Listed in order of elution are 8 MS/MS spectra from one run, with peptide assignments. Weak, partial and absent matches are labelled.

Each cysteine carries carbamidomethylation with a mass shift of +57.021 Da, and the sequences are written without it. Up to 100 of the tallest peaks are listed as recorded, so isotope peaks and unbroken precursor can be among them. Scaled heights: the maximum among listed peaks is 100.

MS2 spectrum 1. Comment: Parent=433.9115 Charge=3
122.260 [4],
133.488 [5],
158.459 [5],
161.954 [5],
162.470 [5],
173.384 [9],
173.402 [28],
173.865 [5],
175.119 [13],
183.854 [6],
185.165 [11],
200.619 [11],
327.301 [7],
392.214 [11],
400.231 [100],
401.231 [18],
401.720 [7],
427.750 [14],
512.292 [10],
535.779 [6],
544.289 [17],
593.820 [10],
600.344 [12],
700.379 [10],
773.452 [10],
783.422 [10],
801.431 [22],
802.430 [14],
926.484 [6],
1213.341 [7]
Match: LVRPSM[Oxidation]TVPQR (85%); alternatively LVRP[Oxidation]SMTVPQR (10%)
Modified residues: oxidation on M6 | Chemical formula: C55H98N18O16S | Mass error: -0.2 ppm | Intensity explained: 66%
Marked peaks (first sequence): y1 +R = 175.119; y3 +PQ = 400.231; y3(2+) = 200.619; y5 +TV = 600.344; y9(2+) = 544.289; y10(2+) +V = 593.820; b6 = 700.379; b7 +T = 801.431; y9-NH3(2+) = 535.779; b7-H2O = 783.422; b7-H2O(2+) = 392.214; a2 = 185.165; y3 M+1 = 401.231; b7 M+1 = 802.430

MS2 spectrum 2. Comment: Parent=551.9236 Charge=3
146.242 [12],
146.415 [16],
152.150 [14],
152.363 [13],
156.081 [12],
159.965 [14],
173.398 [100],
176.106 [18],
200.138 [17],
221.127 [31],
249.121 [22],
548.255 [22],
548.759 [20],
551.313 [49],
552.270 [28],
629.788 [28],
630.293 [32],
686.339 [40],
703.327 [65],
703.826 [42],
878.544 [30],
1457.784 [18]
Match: FTFYTGNHPHNYR (90%)
Modified residues: none | Chemical formula: C77H100N22O20 | Mass error: +0.3 ppm | Intensity explained: 47%
Marked peaks: y5 = 686.339; y9(2+) = 548.255; y10(2+) +Y = 629.788; y11(2+) +F = 703.327; b2 +FT = 249.121; a2 = 221.127; y9(2+) M+1 = 548.759; y10(2+) M+1 = 630.293; y11(2+) M+1 = 703.826

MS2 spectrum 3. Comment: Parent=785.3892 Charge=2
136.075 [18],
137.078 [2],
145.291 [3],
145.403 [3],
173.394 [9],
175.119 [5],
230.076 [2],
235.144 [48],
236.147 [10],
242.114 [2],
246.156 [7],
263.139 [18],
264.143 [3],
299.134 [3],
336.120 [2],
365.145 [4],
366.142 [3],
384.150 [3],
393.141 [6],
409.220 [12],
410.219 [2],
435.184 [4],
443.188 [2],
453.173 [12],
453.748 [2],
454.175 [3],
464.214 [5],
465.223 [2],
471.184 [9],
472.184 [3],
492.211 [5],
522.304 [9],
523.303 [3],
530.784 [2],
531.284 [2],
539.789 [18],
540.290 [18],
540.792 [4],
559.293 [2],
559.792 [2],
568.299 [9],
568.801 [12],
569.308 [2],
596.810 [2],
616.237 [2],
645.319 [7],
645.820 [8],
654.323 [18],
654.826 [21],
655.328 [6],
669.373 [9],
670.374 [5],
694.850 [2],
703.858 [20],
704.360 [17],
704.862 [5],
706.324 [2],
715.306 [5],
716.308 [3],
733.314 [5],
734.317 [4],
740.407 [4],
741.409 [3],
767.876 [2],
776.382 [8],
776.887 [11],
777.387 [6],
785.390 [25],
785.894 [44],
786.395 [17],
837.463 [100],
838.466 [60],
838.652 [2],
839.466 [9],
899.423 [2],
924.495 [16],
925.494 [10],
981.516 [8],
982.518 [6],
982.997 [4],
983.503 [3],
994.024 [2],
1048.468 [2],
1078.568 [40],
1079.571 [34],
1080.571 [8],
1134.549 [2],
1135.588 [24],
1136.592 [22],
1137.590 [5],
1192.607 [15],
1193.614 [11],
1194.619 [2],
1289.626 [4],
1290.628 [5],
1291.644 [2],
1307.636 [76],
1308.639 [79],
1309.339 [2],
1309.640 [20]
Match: YVN[Deamidated]GGPGSPAFLYAR (99%)
Modified residues: deamidation on N3 | Chemical formula: C73H104N18O21 | Mass error: +1.0 ppm | Intensity explained: 92%
Marked peaks: y1 +R = 175.119; y2 +A = 246.156; y3 +Y = 409.220; y4 +L = 522.304; y5 +F = 669.373; y6 +A = 740.407; y7 +P = 837.463; y8 +S = 924.495; y9 +G = 981.516; y10 +P = 1078.568; y10(2+) = 539.789; y11 +G = 1135.588; y11(2+) = 568.299; y12 +G = 1192.607; y12(2+) = 596.810; y13 +N[Deamidated] = 1307.636; y13(2+) = 654.323; y14(2+) +V = 703.858; b2 +YV = 263.139; b4 +N[Deamidated]G = 435.184; b5 +G = 492.211; b8 +PGS = 733.314; b11 +PAF = 1048.468; y8-H2O(2+) = 453.748; y10-H2O(2+) = 530.784; y11-H2O(2+) = 559.293; y13-H2O = 1289.626; y13-H2O(2+) = 645.319; y14-H2O(2+) = 694.850; b8-H2O = 715.306; a2 = 235.144; a5 = 464.214; precursor-H2O(2+) = 776.382; precursor(2+) = 785.390; N[Deamidated]GG internal = 230.076; PGS internal = 242.114; GPGS internal = 299.134; Imm-Y = 136.075; Imm-Y M+1 = 137.078; a2 M+1 = 236.147; b2 M+1 = 264.143; y4 M+1 = 523.303; y10-H2O(2+) M+1 = 531.284; y10(2+) M+1 = 540.290; y10(2+) M+2 = 540.792; y11-H2O(2+) M+1 = 559.792; y11(2+) M+1 = 568.801; y11(2+) M+2 = 569.308; y13-H2O(2+) M+1 = 645.820; y13(2+) M+1 = 654.826; y13(2+) M+2 = 655.328; y5 M+1 = 670.374; y14(2+) M+1 = 704.360; y14(2+) M+2 = 704.862; b8-H2O M+1 = 716.308; b8 M+1 = 734.317; y6 M+1 = 741.409; precursor-H2O(2+) M+1 = 776.887; precursor-H2O(2+) M+2 = 777.387; precursor(2+) M+1 = 785.894; precursor(2+) M+2 = 786.395; y7 M+1 = 838.466; y7 M+2 = 839.466; y8 M+1 = 925.494; y9 M+1 = 982.518; y10 M+1 = 1079.571; y10 M+2 = 1080.571; y11 M+1 = 1136.592; y11 M+2 = 1137.590; y12 M+1 = 1193.614; y12 M+2 = 1194.619; y13-H2O M+1 = 1290.628; y13 M+1 = 1308.639; y13 M+2 = 1309.640

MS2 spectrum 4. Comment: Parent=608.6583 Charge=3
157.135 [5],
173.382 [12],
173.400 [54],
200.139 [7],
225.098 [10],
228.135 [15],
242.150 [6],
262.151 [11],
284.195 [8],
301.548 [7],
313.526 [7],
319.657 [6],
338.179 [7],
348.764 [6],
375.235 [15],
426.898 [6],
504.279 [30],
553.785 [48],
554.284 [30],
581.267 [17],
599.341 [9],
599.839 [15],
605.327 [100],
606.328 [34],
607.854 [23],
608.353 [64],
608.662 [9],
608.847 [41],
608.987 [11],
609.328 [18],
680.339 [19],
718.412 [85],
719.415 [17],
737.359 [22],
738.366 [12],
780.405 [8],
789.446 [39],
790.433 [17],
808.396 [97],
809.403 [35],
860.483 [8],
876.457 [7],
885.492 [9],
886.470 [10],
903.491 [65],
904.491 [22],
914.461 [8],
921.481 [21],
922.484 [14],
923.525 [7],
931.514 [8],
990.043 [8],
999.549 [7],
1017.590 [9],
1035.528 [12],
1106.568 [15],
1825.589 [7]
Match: SHLENVGALNALTQ[Deamidated]LSR (99%)
Modified residues: deamidation on Q14 | Chemical formula: C77H130N24O27 | Mass error: -0.4 ppm | Intensity explained: 69%
Marked peaks: y2 +SR = 262.151; y3 +L = 375.235; y4 +Q[Deamidated] = 504.279; y5 +T = 605.327; y6 +L = 718.412; y7 +A = 789.446; y8 +N = 903.491; b2 +SH = 225.098; b3 +L = 338.179; b5 +EN = 581.267; b6 +V = 680.339; b7 +G = 737.359; b8 +A = 808.396; b9 +L = 921.481; b10 +N = 1035.528; b11 +A = 1106.568; b11(2+) = 553.785; y8-NH3 = 886.470; y9-NH3 = 999.549; a8 = 780.405; precursor(3+) = 608.662; LN-CO internal = 200.139; LN internal = 228.135; GAL internal = 242.150; b11(2+) M+1 = 554.284; y5 M+1 = 606.328; y6 M+1 = 719.415; b7 M+1 = 738.366; b8 M+1 = 809.403; y8 M+1 = 904.491; b9 M+1 = 922.484

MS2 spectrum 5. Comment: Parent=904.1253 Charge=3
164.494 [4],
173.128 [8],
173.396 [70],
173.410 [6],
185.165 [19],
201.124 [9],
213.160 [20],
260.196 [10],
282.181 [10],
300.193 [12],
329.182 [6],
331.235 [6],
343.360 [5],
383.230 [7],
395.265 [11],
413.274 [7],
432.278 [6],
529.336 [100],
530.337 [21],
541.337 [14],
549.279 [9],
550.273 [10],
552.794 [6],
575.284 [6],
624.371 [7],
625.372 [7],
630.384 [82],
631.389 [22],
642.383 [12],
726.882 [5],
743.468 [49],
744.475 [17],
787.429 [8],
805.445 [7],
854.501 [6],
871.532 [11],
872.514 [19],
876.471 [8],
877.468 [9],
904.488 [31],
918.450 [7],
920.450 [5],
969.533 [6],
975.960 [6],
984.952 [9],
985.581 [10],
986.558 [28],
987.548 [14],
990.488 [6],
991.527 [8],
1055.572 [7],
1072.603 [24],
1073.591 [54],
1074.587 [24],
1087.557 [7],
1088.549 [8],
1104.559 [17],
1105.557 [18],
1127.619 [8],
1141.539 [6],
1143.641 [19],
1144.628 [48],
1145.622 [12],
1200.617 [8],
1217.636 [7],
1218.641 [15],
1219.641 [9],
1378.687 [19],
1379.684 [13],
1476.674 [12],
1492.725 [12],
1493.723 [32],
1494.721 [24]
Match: VISLQTYANNIDSM[Oxidation]ASNQ[Deamidated]ITPTAIK (70%); alternatively VISLQTYANNIDSM[Oxidation]ASN[Deamidated]QITPTAIK (25%)
Marked peaks (first sequence): y2 +IK = 260.196; y3 +A = 331.235; y4 +T = 432.278; y5 +P = 529.336; y6 +T = 630.384; y7 +I = 743.468; y8 +Q[Deamidated] = 872.514; y9 +N = 986.558; y10 +S = 1073.591; y11 +A = 1144.628; y13 +SM[Oxidation] = 1378.687; y14 +D = 1493.723; b2 +VI = 213.160; b3 +S = 300.193; b4 +L = 413.274; b5 +Q = 541.337; b6 +T = 642.383; b7 +Y = 805.445; b8 +A = 876.471; b10 +NN = 1104.559; b11 +I = 1217.636; y8-H2O = 854.501; y9-NH3 = 969.533; y10-H2O = 1055.572; y11-NH3 = 1127.619; y14-NH3 = 1476.674; b3-H2O = 282.181; b4-H2O = 395.265; b6-H2O = 624.371; b7-H2O = 787.429; b10-NH3 = 1087.557; b11-NH3 = 1200.617; a2 = 185.165; IS-CO internal = 173.128; IS internal = 201.124; SLQ internal = 329.182; PTAI internal = 383.230; y5 M+1 = 530.337; y6 M+1 = 631.389; y7 M+1 = 744.475; b8 M+1 = 877.468; y10 M+1 = 1074.587; b10 M+1 = 1105.557; y11 M+1 = 1145.622; y13 M+1 = 1379.684; y14 M+1 = 1494.721

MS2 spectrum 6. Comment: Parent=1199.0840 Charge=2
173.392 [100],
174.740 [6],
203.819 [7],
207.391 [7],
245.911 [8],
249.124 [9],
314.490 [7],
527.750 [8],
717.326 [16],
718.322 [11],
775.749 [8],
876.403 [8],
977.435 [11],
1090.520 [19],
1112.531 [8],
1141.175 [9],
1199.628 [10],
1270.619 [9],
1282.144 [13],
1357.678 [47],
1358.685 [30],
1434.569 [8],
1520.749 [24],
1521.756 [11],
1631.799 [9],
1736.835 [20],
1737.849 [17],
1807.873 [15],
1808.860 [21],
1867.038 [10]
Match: TFLEVASEYPAVITSYNHVDAA (90%)
Modified residues: none | Chemical formula: C109H161N25O36 | Mass error: -0.1 ppm | Intensity explained: 44%
Marked peaks: y9 = 977.435; y10 +I = 1090.520; y13 +PAV = 1357.678; y14 +Y = 1520.749; y16 +SE = 1736.835; y17 +A = 1807.873; b2 +TF = 249.124; y15-H2O = 1631.799; y13 M+1 = 1358.685; y14 M+1 = 1521.756; y16 M+1 = 1737.849

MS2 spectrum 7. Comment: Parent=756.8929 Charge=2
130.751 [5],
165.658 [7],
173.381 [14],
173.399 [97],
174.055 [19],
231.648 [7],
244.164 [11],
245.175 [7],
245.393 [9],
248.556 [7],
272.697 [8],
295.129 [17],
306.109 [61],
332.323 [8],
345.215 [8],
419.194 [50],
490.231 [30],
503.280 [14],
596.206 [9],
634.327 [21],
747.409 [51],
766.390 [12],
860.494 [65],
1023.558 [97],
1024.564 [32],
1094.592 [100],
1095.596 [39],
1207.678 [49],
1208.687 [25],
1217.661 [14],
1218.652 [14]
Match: SW[Dioxidation]LAYLLMGTTPK (90%)
Modified residues: dioxidation on W2 | Chemical formula: C70H109N15O20S | Mass error: +1.2 ppm | Intensity explained: 72%
Marked peaks: y2 +PK = 244.164; y3 +T = 345.215; y5 +GT = 503.280; y6 +M = 634.327; y7 +L = 747.409; y8 +L = 860.494; y9 +Y = 1023.558; y10 +A = 1094.592; y11 +L = 1207.678; b2 +SW[Dioxidation] = 306.109; b3 +L = 419.194; b4 +A = 490.231; y9 M+1 = 1024.564; y10 M+1 = 1095.596; y11 M+1 = 1208.687

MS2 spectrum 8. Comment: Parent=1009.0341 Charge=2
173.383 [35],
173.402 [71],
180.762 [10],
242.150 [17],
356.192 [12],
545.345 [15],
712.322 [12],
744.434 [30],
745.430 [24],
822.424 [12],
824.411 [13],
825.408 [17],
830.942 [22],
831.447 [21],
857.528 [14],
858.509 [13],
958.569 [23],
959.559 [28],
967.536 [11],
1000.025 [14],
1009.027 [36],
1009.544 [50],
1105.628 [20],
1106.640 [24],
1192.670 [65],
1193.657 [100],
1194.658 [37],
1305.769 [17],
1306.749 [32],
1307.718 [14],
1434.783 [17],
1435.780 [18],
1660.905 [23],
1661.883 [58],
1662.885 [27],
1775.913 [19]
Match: LQN[Deamidated]PEQ[Deamidated]ISFTIAQGSLLR (35%); alternatively LQNPEQ[Deamidated]ISFTIAQ[Deamidated]GSLLR (5%)
Marked peaks (first sequence): y5 = 545.345; y7 +AQ = 744.434; y8 +I = 857.528; y9 +T = 958.569; y10 +F = 1105.628; y11 +S = 1192.670; y12 +I = 1305.769; y13 +Q[Deamidated] = 1434.783; y15 +PE = 1660.905; y15(2+) = 830.942; y16 +N[Deamidated] = 1775.913; b2 +LQ = 242.150; b6 = 712.322; b7 +I = 825.408; y15-NH3(2+) = 822.424; precursor-H2O(2+) = 1000.025; y15(2+) M+1 = 831.447; y10 M+1 = 1106.640; y13 M+1 = 1435.780

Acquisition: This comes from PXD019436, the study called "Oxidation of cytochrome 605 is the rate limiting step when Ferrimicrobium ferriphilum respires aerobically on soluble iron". Organism of origin: Ferrimicrobium acidiphilum DSM 19497. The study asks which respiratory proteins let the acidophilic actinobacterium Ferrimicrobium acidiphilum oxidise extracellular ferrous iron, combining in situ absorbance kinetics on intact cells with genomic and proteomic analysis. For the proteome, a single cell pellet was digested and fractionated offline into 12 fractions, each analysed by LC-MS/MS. Experimental condition: run type: fraction series; strain: DSM 19497; material: cells; fraction: basic reverse phase fraction 11. Protein cleavage by trypsin. Peptides were fragmented with HCD and the spectra were recorded on Orbitrap Fusion.